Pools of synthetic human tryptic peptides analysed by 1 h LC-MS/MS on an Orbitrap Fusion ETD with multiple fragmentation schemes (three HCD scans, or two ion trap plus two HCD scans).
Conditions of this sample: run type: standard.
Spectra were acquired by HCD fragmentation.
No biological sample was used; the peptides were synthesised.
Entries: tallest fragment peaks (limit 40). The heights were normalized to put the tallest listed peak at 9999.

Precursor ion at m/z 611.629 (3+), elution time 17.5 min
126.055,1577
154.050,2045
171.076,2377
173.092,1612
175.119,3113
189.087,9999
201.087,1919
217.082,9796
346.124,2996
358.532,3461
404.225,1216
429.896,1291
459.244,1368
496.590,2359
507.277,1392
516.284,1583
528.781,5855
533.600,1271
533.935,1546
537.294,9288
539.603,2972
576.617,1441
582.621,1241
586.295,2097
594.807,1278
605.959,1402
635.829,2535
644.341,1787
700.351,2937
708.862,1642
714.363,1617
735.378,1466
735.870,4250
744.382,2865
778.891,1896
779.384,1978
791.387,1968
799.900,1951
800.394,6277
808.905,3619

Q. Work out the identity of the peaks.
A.
175.119 → y1 +R
404.225 → y3 +TQ
537.294 → y8++
594.807 → y9++ +D
644.341 → y10++ +V
708.862 → y11++ +E
744.382 → y12++ +A
496.590 → y12+++
808.905 → y13++ +E
539.603 → y13+++
582.621 → y14+++ +E
217.082 → b2 +SE
346.124 → b3 +E
800.394 → y6-H2O
528.781 → y8-NH3++
586.295 → y9-NH3++
635.829 → y10-NH3++
700.351 → y11-NH3++
735.378 → y12-H2O++
735.870 → y12-NH3++
799.900 → y13-H2O++
189.087 → a2
605.959 → precursor-NH3+++
173.092 → internal EA-CO
201.087 → internal EA

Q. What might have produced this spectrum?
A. {"SEEAEVDVRERETQR": 0.99}